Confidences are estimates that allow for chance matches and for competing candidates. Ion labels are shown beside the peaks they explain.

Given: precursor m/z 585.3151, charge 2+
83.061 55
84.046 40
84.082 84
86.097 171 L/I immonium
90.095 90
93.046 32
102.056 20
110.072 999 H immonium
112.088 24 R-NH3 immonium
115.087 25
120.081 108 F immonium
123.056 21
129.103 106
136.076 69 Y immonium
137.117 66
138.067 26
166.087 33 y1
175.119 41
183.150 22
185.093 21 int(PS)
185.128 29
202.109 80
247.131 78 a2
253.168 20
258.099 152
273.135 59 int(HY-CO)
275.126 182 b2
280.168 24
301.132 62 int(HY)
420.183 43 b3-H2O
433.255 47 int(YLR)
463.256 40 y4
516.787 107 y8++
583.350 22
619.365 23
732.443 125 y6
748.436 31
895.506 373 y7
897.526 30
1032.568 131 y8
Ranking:
1) HHYLRPSLF (confidence 99%)
Elemental formula: C56H80N16O12
Monoisotopic mass: 1168.6142 Da
Bond coverage: 5 of 8
Taxon: Homo sapiens
Measured neutral mass: 1168.616 Da
Order taken from the database: L4-R5, P6-L8

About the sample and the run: Biological source: Homo sapiens. Sample details: material: cultured colon cancer cells; method: Q Exactive LC-MS/MS. The technique used to fragment the peptides was HCD.